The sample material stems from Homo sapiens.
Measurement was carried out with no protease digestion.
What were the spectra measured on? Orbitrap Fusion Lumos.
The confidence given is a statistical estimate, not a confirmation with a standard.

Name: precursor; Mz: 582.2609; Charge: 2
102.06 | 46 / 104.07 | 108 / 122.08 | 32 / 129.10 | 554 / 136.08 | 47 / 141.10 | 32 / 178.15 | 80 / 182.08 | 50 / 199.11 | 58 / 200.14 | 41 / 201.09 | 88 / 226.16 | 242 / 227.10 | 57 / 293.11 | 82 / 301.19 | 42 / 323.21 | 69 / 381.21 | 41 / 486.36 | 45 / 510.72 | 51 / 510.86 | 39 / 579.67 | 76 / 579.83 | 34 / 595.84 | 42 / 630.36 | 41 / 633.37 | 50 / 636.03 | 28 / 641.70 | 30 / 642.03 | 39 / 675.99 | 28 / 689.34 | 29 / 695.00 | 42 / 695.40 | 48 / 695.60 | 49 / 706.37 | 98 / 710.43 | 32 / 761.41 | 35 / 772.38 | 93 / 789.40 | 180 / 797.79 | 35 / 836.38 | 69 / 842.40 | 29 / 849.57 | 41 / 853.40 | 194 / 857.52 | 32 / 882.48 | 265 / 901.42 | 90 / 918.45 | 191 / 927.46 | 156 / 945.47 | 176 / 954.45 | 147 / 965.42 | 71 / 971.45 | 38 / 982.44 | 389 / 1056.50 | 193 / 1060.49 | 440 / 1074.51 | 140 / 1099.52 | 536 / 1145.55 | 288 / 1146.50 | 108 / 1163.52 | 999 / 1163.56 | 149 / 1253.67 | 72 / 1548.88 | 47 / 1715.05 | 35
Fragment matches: 182.08 = y1 | 706.37 = b6 | 853.40 = b7 | 982.44 = b8 | 293.11 = y2-18 | 689.34 = b6-17 | 789.40 = b7-64 | 836.38 = b7-17 | 918.45 = b8-64 | 965.42 = b8-17 | 954.45 = a8 | 1163.52 = prec | 102.06 = immonium E | 136.08 = immonium Y
Call: KRYSGNM(ox)EY
Certainty: fairly confident
Modified residues: oxidation on M7 | Chemical formula: C49H74N14O17S | Precursor mass error: -0.4 ppm | Share of listed intensity explained: 34% | Cleavages seen: 3 of 8 | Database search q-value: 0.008 | Protein: Serine/threonine-protein kinase LATS1 (LATS1, O95835) | Residues: 275-283 | Species: Homo sapiens | Order not fixed by the main ion series: K1-N6